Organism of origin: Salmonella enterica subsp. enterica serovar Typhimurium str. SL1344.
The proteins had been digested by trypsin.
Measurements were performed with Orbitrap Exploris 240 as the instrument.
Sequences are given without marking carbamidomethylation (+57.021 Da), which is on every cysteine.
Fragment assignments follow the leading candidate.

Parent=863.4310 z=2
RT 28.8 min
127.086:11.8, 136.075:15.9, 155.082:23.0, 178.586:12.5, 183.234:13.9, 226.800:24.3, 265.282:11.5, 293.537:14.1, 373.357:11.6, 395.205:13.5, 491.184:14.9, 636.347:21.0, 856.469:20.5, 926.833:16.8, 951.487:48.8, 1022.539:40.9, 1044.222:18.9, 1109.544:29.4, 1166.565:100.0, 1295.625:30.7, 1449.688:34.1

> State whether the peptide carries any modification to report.
Modifications to report: none.

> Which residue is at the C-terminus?
Arginine, i.e. R.

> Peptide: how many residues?
Length: 16 residues.

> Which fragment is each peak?
395.21,y3 +GYR
636.35,y5 +LQ
951.49,y8 +SEV
1022.54,y9 +A
1109.54,y10 +S
1166.57,y11 +G
1295.63,y12 +E
1449.69,y14 +GP
127.09,int GP-28
155.08,int GP
136.08,imm. Y

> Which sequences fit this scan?
LYGPEGSASEVLQGYR (prob. 99%)

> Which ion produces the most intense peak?
m/z 1166.565, ion y11, the last 11 residues (GSASEVLQGYR), charge 1+.

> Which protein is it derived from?
Cell division protein FtsQ (ftsQ, Q7CR81, Salmonella typhimurium), residues 160 to 175 (not unique: other genes encoding it, 3).